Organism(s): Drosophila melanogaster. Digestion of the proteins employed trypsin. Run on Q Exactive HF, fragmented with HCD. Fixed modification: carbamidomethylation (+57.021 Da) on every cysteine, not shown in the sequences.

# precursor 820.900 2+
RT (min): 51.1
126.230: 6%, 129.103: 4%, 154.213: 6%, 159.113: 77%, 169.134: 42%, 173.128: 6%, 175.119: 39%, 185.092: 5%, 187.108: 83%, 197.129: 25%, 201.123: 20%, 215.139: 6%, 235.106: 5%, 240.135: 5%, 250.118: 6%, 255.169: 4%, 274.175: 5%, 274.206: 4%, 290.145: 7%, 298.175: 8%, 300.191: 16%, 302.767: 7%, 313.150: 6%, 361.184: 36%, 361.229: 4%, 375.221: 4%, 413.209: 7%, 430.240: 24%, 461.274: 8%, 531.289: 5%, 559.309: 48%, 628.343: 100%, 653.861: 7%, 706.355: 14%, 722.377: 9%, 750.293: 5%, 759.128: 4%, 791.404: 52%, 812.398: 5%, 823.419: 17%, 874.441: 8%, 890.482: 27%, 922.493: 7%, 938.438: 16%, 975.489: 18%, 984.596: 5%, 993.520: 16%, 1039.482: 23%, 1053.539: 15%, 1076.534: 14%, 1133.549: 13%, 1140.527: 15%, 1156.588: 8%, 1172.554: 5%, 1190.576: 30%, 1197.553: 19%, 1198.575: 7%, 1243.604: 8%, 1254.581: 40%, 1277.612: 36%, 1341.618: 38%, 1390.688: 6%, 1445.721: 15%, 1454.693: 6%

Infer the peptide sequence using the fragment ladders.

The precursor's neutral mass is 1639.785 Da, given m/z 820.900 and charge 2+.

y series, C-terminal residue first, counted from water plus a proton (19.018):
y1 175.119: +156.101 = R
y2 290.145: +115.026 = D
y3 361.184: +71.039 = A
y5 531.289: +170.105 = a gap, perhaps A + V, or G + L/I
y6 628.343: +97.054 = P
y7 791.404: +163.061 = Y
y8 938.438: +147.034 = M(+15.99)
y9 1039.482: +101.044 = T
y10 1140.527: +101.045 = T
y11 1197.553: +57.026 = G
y12 1254.581: +57.028 = G
y13 1341.618: +87.037 = S
y14 1454.693: +113.075 = L/I
From: last y ion; to: whole peptide (MH+); difference: 186.10 = a gap, perhaps S + V

Stepping through the b ions from the N-terminus, beginning from a proton (1.007):
b2 187.108: +186.101 = a gap, perhaps S + V
b3 300.191: +113.083 = L/I

Combined: {186.101}LSGGTTM(+15.99)YP{170.105}ADR. These steps give only the mass of each gap. Mass does not tell L from I, so L stands for either.

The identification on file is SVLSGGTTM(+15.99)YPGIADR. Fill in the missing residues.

- SV: calculated 186.100, observed 186.101
- GI: calculated 170.106, observed 170.105
The whole peptide comes to 1639.788 Da, against 1639.785 measured.

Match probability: 0.99
Matched peaks: a2 159.11 | int LS-CO 173.13 | y1 175.12 | b2 187.11 | int LS 201.12 | y2 290.15 | b3 300.19 | y3 361.18 | y5 531.29 | y6 628.34 | y7 791.40 | parent-NH3(2+) 812.40 | y8-CH4SO 874.44 | y8 938.44 | y9-CH4SO 975.49 | y9 1039.48 | y10-CH4SO 1076.53 | y10 1140.53 | y12-CH4SO 1190.58 | y11 1197.55 | y12 1254.58 | y13-CH4SO 1277.61 | y13 1341.62 | y14-CH4SO 1390.69 | y14 1454.69